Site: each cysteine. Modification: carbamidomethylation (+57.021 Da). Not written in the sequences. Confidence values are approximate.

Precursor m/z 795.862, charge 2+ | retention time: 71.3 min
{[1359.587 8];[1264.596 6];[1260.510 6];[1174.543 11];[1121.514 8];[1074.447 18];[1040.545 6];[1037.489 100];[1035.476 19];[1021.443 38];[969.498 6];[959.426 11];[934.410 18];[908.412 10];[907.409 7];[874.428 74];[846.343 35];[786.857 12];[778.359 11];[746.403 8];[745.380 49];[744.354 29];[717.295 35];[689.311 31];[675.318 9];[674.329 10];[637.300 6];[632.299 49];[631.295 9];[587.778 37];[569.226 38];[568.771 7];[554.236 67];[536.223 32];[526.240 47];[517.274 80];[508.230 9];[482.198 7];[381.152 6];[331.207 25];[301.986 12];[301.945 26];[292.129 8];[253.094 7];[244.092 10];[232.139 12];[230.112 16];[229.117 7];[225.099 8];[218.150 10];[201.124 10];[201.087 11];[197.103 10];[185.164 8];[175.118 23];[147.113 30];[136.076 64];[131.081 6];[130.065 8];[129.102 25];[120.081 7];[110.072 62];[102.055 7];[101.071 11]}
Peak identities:
y1 175.118
y2 232.139
y3 331.207
y5 517.274
y6 632.299
y7 745.380
y8 874.428
y9 1037.489
y10 1174.543
y10++ 587.778
y11++ 631.295
b5 554.236
b6 717.295
b7 846.343
b8 959.426
b9 1074.447
b11 1260.510
b12 1359.587
b5-H2O 536.223
a5 526.240
parent-H2O++ 786.857
internal SH-CO 197.103
internal ID-CO 201.124
internal SH 225.099
internal ID 229.117
imm. Q 101.071
imm. E 102.055
imm. H 110.072
imm. F 120.081
imm. Y 136.076
Assignment: [-17.0265]-QFASHYEIDGEVGR
Est. probability: 0.99
Other candidates: none
Modifications: cyclisation to pyroglutamate on the N-terminus
Elemental formula: C70H99N19O24
Share of listed intensity explained: 66%
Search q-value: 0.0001
Neutral mass: 1589.709 Da

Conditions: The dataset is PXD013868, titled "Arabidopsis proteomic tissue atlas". Sample: Arabidopsis thaliana. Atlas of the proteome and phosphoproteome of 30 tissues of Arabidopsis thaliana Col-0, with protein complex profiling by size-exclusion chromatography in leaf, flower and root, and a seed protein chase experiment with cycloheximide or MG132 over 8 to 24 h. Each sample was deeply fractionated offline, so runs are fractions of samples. Recorded for this sample: strain: Columbia-0; genotype: wild type. The enzyme used for digestion was trypsin. Instrument and fragmentation method: Q Exactive HF, HCD.